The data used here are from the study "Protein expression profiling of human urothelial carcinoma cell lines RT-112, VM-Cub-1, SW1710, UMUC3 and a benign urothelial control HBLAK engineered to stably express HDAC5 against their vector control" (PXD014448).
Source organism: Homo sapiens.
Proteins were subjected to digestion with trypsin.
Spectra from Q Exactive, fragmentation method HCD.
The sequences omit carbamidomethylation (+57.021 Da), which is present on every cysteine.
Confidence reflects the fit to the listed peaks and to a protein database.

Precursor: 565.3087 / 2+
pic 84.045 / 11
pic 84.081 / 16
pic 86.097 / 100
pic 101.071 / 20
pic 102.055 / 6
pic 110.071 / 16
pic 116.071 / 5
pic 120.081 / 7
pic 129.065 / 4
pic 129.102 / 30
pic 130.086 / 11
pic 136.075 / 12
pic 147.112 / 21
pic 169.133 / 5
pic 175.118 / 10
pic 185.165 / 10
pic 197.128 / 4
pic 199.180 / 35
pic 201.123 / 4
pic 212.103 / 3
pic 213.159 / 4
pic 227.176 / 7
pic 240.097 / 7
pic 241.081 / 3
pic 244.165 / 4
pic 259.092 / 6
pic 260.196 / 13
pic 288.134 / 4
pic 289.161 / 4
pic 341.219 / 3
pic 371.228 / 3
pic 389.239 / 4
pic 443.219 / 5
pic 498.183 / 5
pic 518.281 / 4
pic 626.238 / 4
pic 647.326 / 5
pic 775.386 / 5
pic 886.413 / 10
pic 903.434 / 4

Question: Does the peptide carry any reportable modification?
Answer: Modifications to report: none.

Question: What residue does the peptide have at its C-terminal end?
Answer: Lysine, written K.

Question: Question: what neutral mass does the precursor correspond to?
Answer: 1128.603 Da, where the mass equals 2 times (m/z − 1.00728).

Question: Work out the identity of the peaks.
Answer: immonium E-H2O (84.05); immonium K-NH3 (84.08); immonium L/I (86.10); immonium Q (101.07); immonium E (102.06); y1-H2O (129.10); y1-NH3 (130.09); y1 (147.11); a2 (199.18); b2 (227.18); int EE-H2O (241.08); int EE (259.09); y2 (260.20); y3-H2O (371.23); y3 (389.24); y7-H2O++ (443.22); y4 (518.28); y5 (647.33); y6 (775.39); y7-NH3 (886.41); y7 (903.43)

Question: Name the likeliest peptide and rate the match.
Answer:
1) LLQQEEEIK (very high, 99%)

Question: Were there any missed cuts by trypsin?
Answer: Zero missed sites.

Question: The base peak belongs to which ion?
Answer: m/z 86.097 represents immonium L/I, namely the immonium ion of leucine or isoleucine.

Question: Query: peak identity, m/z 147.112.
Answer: mz=147.112; ion=y1; description=the last residue (K), charge 1+

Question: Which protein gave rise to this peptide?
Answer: Arginine--tRNA ligase, cytoplasmic (RARS1, P54136), residues 12 to 20.